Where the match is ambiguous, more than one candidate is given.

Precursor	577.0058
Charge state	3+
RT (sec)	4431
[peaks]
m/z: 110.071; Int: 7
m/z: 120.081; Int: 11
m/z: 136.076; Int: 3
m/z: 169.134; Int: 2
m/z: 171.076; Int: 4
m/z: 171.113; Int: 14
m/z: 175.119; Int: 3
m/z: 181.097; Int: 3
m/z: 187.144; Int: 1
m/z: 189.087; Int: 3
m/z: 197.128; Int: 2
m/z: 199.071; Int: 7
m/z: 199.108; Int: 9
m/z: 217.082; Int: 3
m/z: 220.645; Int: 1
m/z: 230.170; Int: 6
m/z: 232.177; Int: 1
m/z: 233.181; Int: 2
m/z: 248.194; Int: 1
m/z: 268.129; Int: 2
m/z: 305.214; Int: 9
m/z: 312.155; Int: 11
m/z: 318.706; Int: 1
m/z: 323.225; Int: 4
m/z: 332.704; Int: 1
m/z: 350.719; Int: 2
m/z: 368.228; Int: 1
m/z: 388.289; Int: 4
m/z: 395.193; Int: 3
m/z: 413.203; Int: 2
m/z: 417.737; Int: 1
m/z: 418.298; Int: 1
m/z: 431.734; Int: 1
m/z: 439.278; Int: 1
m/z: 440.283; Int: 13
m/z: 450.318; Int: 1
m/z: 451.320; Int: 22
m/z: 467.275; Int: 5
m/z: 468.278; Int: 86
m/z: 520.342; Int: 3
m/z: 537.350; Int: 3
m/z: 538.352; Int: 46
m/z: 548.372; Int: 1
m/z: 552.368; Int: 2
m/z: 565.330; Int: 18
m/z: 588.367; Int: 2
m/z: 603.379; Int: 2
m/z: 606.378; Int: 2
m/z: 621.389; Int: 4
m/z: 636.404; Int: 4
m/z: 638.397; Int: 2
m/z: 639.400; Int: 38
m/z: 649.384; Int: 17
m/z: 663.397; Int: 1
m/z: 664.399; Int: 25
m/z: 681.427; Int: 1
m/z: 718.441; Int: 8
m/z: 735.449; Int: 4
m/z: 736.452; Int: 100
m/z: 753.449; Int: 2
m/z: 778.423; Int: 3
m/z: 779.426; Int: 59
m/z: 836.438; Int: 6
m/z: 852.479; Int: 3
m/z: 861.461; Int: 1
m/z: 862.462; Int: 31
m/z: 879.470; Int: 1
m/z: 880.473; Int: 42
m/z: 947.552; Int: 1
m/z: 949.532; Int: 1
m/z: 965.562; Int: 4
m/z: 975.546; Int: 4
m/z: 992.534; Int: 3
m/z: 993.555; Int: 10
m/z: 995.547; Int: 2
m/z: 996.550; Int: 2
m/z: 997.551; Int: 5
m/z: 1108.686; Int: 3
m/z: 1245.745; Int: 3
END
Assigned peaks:
451.320,y1
538.352,y2
639.400,y3
736.452,y4
468.278,b1
565.330,b2
664.399,b3
779.426,b4
880.473,b5
993.555,b6
520.342,y2-H2O
621.389,y3-H2O
718.441,y4-H2O
862.462,b5-H2O
975.546,b6-H2O
440.283,a1
636.404,a3
852.479,a5
965.562,a6
169.134,int. PV-CO
171.076,int. TS-H2O
171.113,int. PT-CO
181.097,int. PT-H2O
189.087,int. TS
197.128,int. PV
199.071,int. DT-H2O
199.108,int. PT
217.082,int. DT
312.155,int. PVD
413.203,int. PVDT
136.076,imm. Y
305.214,intact tag
Proposed sequence: (tmtpro)-YPVDTLPTSK(tmtpro) - secure, 99%
Monoisotopic mass: 1727.9955 Da
Intensity explained: 82%
Protein: Lysocardiolipin acyltransferase 1 (Lclat1, A0ABK0LNG8)
Residues: 292-301
Taxon: Rattus norvegicus

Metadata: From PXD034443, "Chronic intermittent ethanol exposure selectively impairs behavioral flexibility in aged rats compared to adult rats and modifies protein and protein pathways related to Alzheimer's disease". The sample was sourced from Rattus norvegicus. Experimental condition: material: hippocampus; time: young adult (8 weeks old at start); tmt mix: ethanol gavage and water gavage rats; fraction: 7. The digesting enzyme was trypsin. Data acquired on Q Exactive HF.